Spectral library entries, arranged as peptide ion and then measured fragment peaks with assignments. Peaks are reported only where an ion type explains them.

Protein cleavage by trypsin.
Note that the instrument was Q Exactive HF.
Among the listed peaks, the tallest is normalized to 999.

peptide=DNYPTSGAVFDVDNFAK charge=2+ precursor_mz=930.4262
	129.10 : 657 <y1-H2O>
	136.08 : 237 <immonium Y>
	171.11 : 104 <internal AV>
	199.11 : 131 <internal PT>
	202.08 : 86 <a2>
	212.07 : 75 <b2-H2O>
	213.05 : 111 <b2-NH3>
	218.15 : 56 <y2>
	230.08 : 999 <b2>
	268.13 : 140 <internal PTS-H2O>
	286.14 : 55 <internal PTS>
	365.22 : 80 <y3>
	393.14 : 204 <b3>
	414.20 : 110 <internal PTSGA>
	473.17 : 59 <b4-NH3>
	479.26 : 169 <y4>
	513.27 : 129 <internal PTSGAV>
	594.29 : 174 <y5>
	693.36 : 233 <y6>
	725.35 : 65 <y14-H2O(2+)>
	734.36 : 884 <y14(2+)>
	808.38 : 235 <y7>
	815.89 : 232 <y15(2+)>
	955.45 : 676 <y8>
	1054.52 : 327 <y9>
	1125.56 : 113 <y10>
	1182.58 : 412 <y11>
	1269.61 : 426 <y12>
	1370.66 : 242 <y13>
	1449.70 : 70 <y14-H2O>
	1467.71 : 877 <y14>
Posterior probability: 99%

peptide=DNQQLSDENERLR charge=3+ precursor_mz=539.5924
	175.12 : 88 <y1>
	202.08 : 58 <a2>
	212.07 : 86 <b2-H2O>
	213.05 : 105 <b2-NH3>
	222.66 : 30 <y3(2+)>
	230.08 : 157 <b2>
	257.12 : 29 <internal QQ>
	341.11 : 147 <b3-NH3>
	344.20 : 83 <y5(2+)>
	358.14 : 95 <b3>
	399.72 : 29 <y6-H2O(2+)>
	408.72 : 308 <y6(2+)>
	444.31 : 30 <y3>
	457.23 : 281 <y7-H2O(2+)>
	466.23 : 169 <y7(2+)>
	469.17 : 49 <b4-NH3>
	500.74 : 38 <y8-H2O(2+)>
	509.75 : 948 <y8(2+)>
	533.92 : 64 <precursor-NH3(3+)>
	557.29 : 62 <y9-H2O(2+)>
	566.29 : 999 <y9(2+)>
	621.32 : 156 <y10-H2O(2+)>
	621.81 : 324 <y10-NH3(2+)>
	630.32 : 729 <y10(2+)>
	670.36 : 50 <y5-NH3>
	685.34 : 96 <y11-H2O(2+)>
	685.84 : 298 <y11-NH3(2+)>
	694.35 : 333 <y11(2+)>
	799.41 : 28 <y6-NH3>
	816.43 : 27 <y6>
	1001.46 : 38 <y8-NH3>
Posterior probability: 99%

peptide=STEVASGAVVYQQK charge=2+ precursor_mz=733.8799
	129.10 : 110 <y1-H2O>
	136.08 : 54 <immonium Y>
	147.11 : 71 <y1>
	161.09 : 53 <a2>
	171.08 : 349 <b2-H2O>
	189.09 : 157 <b2>
	201.12 : 108 <internal EV-CO>
	216.10 : 55 <internal ASG>
	229.12 : 54 <internal EV>
	257.16 : 74 <y2-H2O>
	258.14 : 73 <y2-NH3>
	275.17 : 77 <y2>
	300.12 : 856 <b3-H2O>
	318.13 : 519 <b3>
	330.17 : 61 <internal TEV>
	385.22 : 154 <y3-H2O>
	386.20 : 216 <y3-NH3>
	389.20 : 84 <a4>
	399.19 : 97 <b4-H2O>
	403.23 : 140 <y3>
	417.20 : 202 <b4>
	470.22 : 65 <b5-H2O>
	488.24 : 97 <b5>
	566.29 : 552 <y4>
	614.28 : 66 <b7-H2O>
	665.36 : 443 <y5>
	685.31 : 67 <b8-H2O>
	703.33 : 103 <b8>
	764.43 : 292 <y6>
	802.40 : 71 <b9>
	835.46 : 147 <y7>
	892.49 : 660 <y8>
	979.52 : 999 <y9>
	1050.56 : 947 <y10>
	1149.62 : 310 <y11>
	1278.67 : 94 <y12>
Posterior probability: 99%

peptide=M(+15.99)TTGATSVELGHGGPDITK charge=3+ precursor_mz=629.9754
	129.10 : 467 <y1-H2O>
	147.11 : 296 <y1>
	185.09 : 196 <b2-CH4SO>
	187.14 : 253 <internal IT-CO>
	215.14 : 191 <internal IT>
	221.09 : 267 <a2>
	231.08 : 269 <b2-H2O>
	248.16 : 338 <y2>
	249.09 : 784 <b2>
	361.24 : 271 <y3>
	412.72 : 214 <y8(2+)>
	497.77 : 154 <y10(2+)>
	611.82 : 162 <y12(2+)>
	612.32 : 173 <y12(2+) iso1>
	623.97 : 167 <precursor-H2O(3+)>
	624.30 : 402 <precursor-NH3(3+)>
	655.34 : 309 <y13(2+)>
	655.84 : 411 <y13(2+) iso1>
	687.37 : 363 <y7>
	705.86 : 429 <y14(2+)>
	706.37 : 510 <y14(2+) iso1>
	741.38 : 324 <y15(2+)>
	760.89 : 147 <y16-H2O(2+)>
	769.89 : 588 <y16(2+)>
	770.40 : 917 <y16(2+) iso1>
	811.41 : 201 <y17-H2O(2+)>
	811.92 : 373 <y17-H2O(2+) iso1>
	820.42 : 798 <y17(2+)>
	820.92 : 999 <y17(2+) iso1>
	824.43 : 266 <y8>
	881.45 : 549 <y9>
	994.53 : 329 <y10>
	1123.58 : 302 <y11>
	1309.67 : 149 <y13>
Posterior probability: 99%